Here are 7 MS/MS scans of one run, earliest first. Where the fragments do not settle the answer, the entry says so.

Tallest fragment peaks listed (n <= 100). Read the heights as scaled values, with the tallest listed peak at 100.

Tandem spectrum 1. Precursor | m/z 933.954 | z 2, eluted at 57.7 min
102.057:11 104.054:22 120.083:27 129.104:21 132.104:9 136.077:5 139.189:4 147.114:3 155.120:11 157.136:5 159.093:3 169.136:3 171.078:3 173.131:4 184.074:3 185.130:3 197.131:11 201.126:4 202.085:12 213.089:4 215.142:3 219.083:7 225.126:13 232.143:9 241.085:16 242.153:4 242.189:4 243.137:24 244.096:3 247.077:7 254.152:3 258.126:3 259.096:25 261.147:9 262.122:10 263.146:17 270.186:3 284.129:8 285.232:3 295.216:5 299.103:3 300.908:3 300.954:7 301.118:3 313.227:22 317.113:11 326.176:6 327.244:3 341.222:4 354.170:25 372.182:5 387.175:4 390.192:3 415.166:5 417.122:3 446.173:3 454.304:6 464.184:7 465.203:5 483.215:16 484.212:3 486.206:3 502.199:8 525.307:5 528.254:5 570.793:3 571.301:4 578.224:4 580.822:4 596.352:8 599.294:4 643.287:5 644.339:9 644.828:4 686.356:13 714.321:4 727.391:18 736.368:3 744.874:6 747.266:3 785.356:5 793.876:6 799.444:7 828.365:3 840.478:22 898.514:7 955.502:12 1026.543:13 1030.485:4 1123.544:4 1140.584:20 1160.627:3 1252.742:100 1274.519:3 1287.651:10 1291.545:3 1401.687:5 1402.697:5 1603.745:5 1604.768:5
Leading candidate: KLAPDAMIDANFNSDML with an M+1 precursor 0.99
Taxon: Leuconostoc gelidum
Residues the ladder does not order: K1-L2, P4-D5
Peak annotations:
104.054 immonium M
120.083 immonium F
132.104 y1
242.189 b2
263.146 y2
284.129 APD internal
285.232 a3
295.216 b3-H2O
299.103 NSD-H2O internal
301.118 DAN internal
313.227 b3
317.113 NSD internal
415.166 PDAM internal
464.184 FNSD internal
465.203 y4
525.307 b5
528.254 PDAMI internal
570.793 b11²⁺
596.352 b6
643.287 PDAMID internal
644.339 b12²⁺
727.391 b7
736.368 b14-NH3²⁺
744.874 b14²⁺
793.876 b15-NH3²⁺
840.478 b8
955.502 b9
1026.543 b10
1123.544 b11-NH3
1140.584 b11
1287.651 b12
1401.687 b13
1402.697 b13 13C
1603.745 b15

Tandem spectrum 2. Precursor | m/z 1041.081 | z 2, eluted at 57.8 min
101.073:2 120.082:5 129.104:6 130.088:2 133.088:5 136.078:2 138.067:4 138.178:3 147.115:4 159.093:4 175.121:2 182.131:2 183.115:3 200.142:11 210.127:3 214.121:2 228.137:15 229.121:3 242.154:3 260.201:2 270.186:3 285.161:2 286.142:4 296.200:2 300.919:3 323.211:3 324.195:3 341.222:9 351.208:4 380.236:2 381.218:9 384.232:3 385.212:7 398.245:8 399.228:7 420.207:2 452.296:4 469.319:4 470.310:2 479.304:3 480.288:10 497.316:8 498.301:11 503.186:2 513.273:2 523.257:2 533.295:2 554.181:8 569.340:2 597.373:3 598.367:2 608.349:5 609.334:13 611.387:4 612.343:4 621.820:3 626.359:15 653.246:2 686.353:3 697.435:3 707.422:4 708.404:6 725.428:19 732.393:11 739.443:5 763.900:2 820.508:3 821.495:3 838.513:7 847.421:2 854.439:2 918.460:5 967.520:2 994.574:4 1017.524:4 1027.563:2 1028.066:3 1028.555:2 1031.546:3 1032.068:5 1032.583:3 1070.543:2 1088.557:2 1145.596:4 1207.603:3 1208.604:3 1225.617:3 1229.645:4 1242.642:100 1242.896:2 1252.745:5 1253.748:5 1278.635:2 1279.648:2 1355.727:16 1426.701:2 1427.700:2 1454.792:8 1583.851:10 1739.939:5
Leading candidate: QVIGVEVIPGAVADAQINMR with an M+1 precursor 0.99
Taxon: Leuconostoc gelidum
Residues the ladder does not order: Q1-V2, A15-Q16, N18-M19
Peak annotations:
101.073 a1
175.121 y1
200.142 a2
210.127 b2-H2O
228.137 b2
229.121 VE internal
242.154 QI internal
270.186 VIG internal
286.142 GVE internal
323.211 b3-H2O
324.195 b3-NH3
341.222 b3
380.236 b4-H2O
381.218 b4-NH3
385.212 GVEV internal
398.245 b4
399.228 IGVE internal
420.207 y3
469.319 a5
479.304 b5-H2O
480.288 b5-NH3
497.316 b5
533.295 y4
598.367 a6
608.349 b6-H2O
609.334 b6-NH3
621.820 y12²⁺
626.359 b6
697.435 a7
707.422 b7-H2O
708.404 b7-NH3
725.428 b7
732.393 y6
820.508 b8-H2O
821.495 b8-NH3
838.513 b8
847.421 y7
918.460 y8
1017.524 y9
1032.068 precursor-NH3²⁺
1070.543 y10-H2O
1088.557 y10
1145.596 y11
1225.617 y12-NH3
1242.642 y12
1355.727 y13
1454.792 y14
1583.851 y15
1739.939 y17

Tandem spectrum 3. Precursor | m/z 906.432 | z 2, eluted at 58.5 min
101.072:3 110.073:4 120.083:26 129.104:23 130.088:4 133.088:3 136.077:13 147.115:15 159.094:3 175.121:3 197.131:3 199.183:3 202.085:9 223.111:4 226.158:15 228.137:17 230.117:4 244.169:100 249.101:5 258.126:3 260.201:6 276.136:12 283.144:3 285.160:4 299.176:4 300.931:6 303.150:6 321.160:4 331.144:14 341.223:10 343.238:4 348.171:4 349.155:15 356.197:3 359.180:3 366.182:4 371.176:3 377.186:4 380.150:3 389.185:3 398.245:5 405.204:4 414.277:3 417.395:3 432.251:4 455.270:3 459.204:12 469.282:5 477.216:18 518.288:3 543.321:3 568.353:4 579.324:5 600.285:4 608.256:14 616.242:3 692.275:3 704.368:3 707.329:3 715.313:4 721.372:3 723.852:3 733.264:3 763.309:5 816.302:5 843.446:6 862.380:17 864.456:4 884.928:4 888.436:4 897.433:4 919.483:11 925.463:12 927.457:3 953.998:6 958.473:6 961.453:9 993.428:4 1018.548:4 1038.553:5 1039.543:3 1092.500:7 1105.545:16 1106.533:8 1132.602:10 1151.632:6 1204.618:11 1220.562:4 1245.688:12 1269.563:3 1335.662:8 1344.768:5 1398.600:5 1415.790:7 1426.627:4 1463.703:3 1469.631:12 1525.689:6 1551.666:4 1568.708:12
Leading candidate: (+43.01)-GTFQMVFDHYEAVPK 0.85
Residues the ladder does not order: G1-T2, H9-Y10
Peak annotations:
101.072 immonium Q
110.073 immonium H
120.083 immonium F
129.104 y1-H2O
130.088 y1-NH3
136.077 immonium Y
147.115 y1
197.131 VP internal
202.085 b2
226.158 y2-H2O
244.169 y2
276.136 FQ internal
321.160 a3
331.144 b3-H2O
343.238 y3
349.155 b3
359.180 QMV internal
377.186 TFQ internal
414.277 y4
459.204 b4-H2O
477.216 b4
543.321 y5
608.256 b5
707.329 b6
723.852 y12-NH3²⁺
843.446 y7
897.433 precursor-H2O²⁺
958.473 y8
1105.545 y9
1204.618 y10
1269.563 b10
1335.662 y11
1398.600 b11
1463.703 y12
1469.631 b12
1551.666 b13-NH3
1568.708 b13

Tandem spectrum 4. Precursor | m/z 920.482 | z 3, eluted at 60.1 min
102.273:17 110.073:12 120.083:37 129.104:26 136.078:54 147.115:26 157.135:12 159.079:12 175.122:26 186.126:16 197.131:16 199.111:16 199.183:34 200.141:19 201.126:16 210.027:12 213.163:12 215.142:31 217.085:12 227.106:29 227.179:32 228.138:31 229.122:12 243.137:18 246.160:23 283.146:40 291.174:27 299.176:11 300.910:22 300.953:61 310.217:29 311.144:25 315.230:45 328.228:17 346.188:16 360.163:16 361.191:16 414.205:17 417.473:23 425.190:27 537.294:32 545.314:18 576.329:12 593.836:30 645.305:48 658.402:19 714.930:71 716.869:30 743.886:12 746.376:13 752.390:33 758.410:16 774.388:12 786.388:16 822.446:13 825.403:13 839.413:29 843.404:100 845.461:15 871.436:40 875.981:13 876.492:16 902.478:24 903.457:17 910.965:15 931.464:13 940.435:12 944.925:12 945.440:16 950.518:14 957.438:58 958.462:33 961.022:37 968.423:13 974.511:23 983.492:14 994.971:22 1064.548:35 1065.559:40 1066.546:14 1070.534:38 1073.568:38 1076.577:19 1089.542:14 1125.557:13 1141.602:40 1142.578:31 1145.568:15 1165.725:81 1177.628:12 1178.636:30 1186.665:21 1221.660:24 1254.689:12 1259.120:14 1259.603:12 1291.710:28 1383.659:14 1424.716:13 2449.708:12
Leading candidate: RISSSTLNDVIMDAIAINPTPSDNGR with an M+2 precursor 0.90
Residues the ladder does not order: R1-D9, M12-D13, I15-A16, P19-T20, P21-D23, N24-G25
Peak annotations:
175.122 y1
346.188 y3
537.294 b10²⁺
593.836 b11²⁺
645.305 y6
716.869 b13²⁺
743.886 b14-NH3²⁺
752.390 b14²⁺
786.388 y15²⁺
825.403 y8-H2O
843.404 y8
940.435 y9-NH3
957.438 y9
974.511 b9
1070.534 y10
1073.568 b10
1186.665 b11

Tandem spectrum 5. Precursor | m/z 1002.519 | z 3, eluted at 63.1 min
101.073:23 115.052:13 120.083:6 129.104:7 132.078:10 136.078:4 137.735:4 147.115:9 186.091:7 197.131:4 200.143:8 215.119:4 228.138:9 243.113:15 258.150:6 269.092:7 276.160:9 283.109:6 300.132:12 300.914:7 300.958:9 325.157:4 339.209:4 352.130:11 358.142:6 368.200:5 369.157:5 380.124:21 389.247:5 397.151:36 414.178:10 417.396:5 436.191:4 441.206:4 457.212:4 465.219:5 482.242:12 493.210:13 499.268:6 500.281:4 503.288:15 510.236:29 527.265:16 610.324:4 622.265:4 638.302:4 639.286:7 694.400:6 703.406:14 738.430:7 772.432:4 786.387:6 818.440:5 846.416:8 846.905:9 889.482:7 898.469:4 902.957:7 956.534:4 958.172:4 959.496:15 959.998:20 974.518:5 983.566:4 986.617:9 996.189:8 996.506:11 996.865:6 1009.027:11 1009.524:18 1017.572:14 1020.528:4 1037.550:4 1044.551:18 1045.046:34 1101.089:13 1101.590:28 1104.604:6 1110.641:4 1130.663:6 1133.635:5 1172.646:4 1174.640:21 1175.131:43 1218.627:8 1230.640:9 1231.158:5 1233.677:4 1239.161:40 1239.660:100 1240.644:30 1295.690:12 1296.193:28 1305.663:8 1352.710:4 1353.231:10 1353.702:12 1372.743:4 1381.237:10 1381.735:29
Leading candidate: GGQGNIEFLAVLIRDDSPTMADSINIEK with an M+2 precursor 0.99
Taxon: Leuconostoc gelidum
Residues the ladder does not order: R14-D16, P18-T19, S23-I24
Peak annotations:
101.073 immonium Q
115.052 b2
120.083 immonium F
129.104 y1-H2O
147.115 y1
215.119 a3
243.113 b3
258.150 y2-H2O
276.160 y2
283.109 b4-NH3
300.132 b4
389.247 y3
397.151 b5-NH3
414.178 b5
499.268 a6
503.288 y4
510.236 b6-NH3
527.265 b6
638.302 b7-H2O
639.286 b7-NH3
703.406 y6
818.440 y7
846.416 y15²⁺
889.482 y8
898.469 b9-H2O
902.957 y16²⁺
959.496 y17²⁺
959.998 y17²⁺ 13C
996.189 precursor-NH3³⁺
1009.027 y18²⁺
1009.524 y18²⁺ 13C
1020.528 y9
1044.551 y19²⁺
1045.046 y19²⁺ 13C
1101.089 y20²⁺
1101.590 y20²⁺ 13C
1174.640 y21²⁺
1218.627 y11
1230.640 y22-NH3²⁺
1239.161 y22²⁺
1239.660 y22²⁺ 13C
1295.690 y23²⁺
1296.193 y23²⁺ 13C
1305.663 y12
1352.710 y24²⁺
1381.237 y25²⁺
1381.735 y25²⁺ 13C

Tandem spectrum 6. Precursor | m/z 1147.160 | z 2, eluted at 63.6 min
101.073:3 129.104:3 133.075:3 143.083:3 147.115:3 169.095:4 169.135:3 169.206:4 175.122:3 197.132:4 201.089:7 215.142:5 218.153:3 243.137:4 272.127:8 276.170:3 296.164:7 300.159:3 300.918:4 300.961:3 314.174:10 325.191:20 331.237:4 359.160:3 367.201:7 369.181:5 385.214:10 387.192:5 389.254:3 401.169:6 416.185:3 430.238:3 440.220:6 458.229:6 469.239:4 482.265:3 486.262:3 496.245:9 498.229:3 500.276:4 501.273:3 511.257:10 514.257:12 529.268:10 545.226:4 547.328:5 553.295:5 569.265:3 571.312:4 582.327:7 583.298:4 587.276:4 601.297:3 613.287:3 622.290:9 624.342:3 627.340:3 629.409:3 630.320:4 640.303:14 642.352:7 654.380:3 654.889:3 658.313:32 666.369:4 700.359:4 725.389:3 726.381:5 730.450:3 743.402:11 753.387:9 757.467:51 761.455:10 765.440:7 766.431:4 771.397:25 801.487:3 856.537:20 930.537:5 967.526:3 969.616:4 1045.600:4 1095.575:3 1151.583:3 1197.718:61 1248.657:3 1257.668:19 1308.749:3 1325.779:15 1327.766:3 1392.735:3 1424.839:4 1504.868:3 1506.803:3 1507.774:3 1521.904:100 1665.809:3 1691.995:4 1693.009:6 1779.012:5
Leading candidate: EIAAESGLPVQPMIVPISALTR with an M+1 precursor 0.90
Residues the ladder does not order: E1-I2, P12-M13, P16-I17, S18-A19
Peak annotations:
101.073 immonium Q
143.083 AA internal
169.135 PV-CO internal
175.122 y1
197.132 PV internal
201.089 AE internal
215.142 a2
243.137 b2
272.127 AAE internal
276.170 y2
296.164 b3-H2O
314.174 b3
325.191 PVQ internal
359.160 AAES internal
367.201 b4-H2O
385.214 b4
387.192 ESGL internal
389.254 y3
486.262 a5
496.245 b5-H2O
514.257 b5
547.328 y5
601.297 b6
630.320 a7
640.303 b7-H2O
654.380 y12-H2O²⁺
654.889 y12-NH3²⁺
658.313 b7
666.369 PVQPMI internal
743.402 a8
753.387 b8-H2O
757.467 y7
761.455 y14²⁺
771.397 b8
856.537 y8
967.526 b10
969.616 y9
1095.575 b11
1197.718 y11
1308.749 y12-NH3
1325.779 y12
1424.839 y13
1504.868 y14-NH3
1521.904 y14
1691.995 y16
1693.009 y16 13C

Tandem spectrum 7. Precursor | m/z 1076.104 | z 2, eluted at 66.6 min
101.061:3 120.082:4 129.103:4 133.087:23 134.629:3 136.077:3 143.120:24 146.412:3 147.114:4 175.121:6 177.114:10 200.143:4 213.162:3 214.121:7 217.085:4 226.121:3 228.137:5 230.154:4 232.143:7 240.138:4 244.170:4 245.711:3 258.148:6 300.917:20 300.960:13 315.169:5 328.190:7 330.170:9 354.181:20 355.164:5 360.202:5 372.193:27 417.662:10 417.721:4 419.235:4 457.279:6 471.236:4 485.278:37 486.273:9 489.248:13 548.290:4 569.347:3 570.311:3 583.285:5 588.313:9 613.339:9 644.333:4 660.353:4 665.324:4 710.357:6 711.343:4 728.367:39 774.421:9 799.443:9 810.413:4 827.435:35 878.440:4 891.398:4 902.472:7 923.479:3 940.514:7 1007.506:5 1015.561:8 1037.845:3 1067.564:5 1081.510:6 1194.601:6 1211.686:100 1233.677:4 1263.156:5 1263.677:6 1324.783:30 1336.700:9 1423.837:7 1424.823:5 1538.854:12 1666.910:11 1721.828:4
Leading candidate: (+57.02)-ISNIQDVLPVLQSVVEQGR 0.70
Peak annotations:
143.120 a1
175.121 y1
200.143 NI-CO internal
213.162 VL internal
228.137 NI internal
230.154 a2
232.143 y2
240.138 b2-H2O
258.148 b2
315.169 SNI internal
328.190 DVL internal
354.181 b3-H2O
355.164 b3-NH3
360.202 y3
372.193 b3
457.279 a4
471.236 y4-H2O
485.278 b4
489.248 y4
570.311 y5-H2O
588.313 y5
613.339 b5
710.357 b6-H2O
711.343 b6-NH3
728.367 b6
774.421 y7
799.443 a7
810.413 b7-NH3
827.435 b7
902.472 y8
940.514 b8
1015.561 y9
1211.686 y11
1324.783 y12
1423.837 y13
1538.854 y14
1666.910 y15

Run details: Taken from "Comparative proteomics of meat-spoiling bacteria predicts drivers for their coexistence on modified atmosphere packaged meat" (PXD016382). Conditions of this sample: material: bacterial cells; medium: meat simulation medium; time: exponential growth phase. Digestion protease: trypsin. Tandem mass spectra were obtained on Q Exactive HF-X by means of HCD fragmentation.